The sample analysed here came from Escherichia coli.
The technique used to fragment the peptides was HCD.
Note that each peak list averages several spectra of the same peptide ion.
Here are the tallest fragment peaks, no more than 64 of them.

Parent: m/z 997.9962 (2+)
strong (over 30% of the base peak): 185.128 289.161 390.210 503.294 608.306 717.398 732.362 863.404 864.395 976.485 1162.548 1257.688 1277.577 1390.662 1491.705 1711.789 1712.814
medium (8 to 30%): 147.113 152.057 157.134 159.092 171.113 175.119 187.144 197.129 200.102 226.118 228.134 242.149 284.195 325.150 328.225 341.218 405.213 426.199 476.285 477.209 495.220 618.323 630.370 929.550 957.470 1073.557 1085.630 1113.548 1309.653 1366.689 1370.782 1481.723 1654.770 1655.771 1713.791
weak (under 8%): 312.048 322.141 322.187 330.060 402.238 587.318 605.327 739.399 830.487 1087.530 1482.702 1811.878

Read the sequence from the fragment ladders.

With a charge of 2+, the precursor at m/z 997.9962 amounts to 1993.978 Da as a neutral molecule.

The y ladder begins at 19.018 (water plus a proton) and is read from the C-terminus:
y1 175.119: +156.101 = R
y? 289.161: +114.042 = tentatively N, or G + G
y? 390.210: +101.049 = T
y? 503.294: +113.084 = L/I
y? 618.323: +115.029 = D
y? 732.362: +114.039 = N
y? 863.404: +131.042 = M
y? 976.485: +113.081 = L/I
y? 1162.548: +186.063 = a gap (could be W, or A + D, or E + G, in either order)
y? 1277.577: +115.029 = D
y? 1390.662: +113.085 = L/I
y? 1491.705: +101.043 = T
y? 1654.770: +163.065 = Y
y? 1711.789: +57.019 = G
MH+ - last y ion: 283.20 = an open gap

Reading the b ions from the N-terminus, with a proton (1.007) as the start:
b2 185.128: +184.121 = a gap (could be A + L/I, in either order)
b3 284.195: +99.067 = V
b4 341.218: +57.023 = G
b6 605.327: +264.109 = a gap (could be T + Y, in either order)

Reading, N- to C-terminus: (184.121 Da)VGYTLD(186.063 Da)LMNDLT(114.042 Da)R (unresolved stretches are given as masses). Mass does not tell L from I, so L stands for either.

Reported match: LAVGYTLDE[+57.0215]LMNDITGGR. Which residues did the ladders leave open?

184.121 = LA (calculated 184.121)
186.063 = E[+57.0215] (calculated 186.064)
114.042 = GG (calculated 114.043)
Its calculated mass is 1993.978 Da, and the precursor gives 1993.978.

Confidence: good
Explained peaks:
ion	m/z
y1	175.119
y3	289.161
y4	390.210
y5	503.294
y6	618.323
y7	732.362
y8	863.404
y9	976.485
y10	1162.548
y11	1277.577
y12	1390.662
y13	1491.705
y14	1654.770
y15	1711.789
b2	185.128
b3	284.195
b4	341.218
b6	605.327
b6-18	587.318
a2	157.134
internal AV	171.113
internal AVG	228.134
internal GYT	322.141
y8+i	864.395
y14+i	1655.771
y15+i	1712.814
y15+2i	1713.791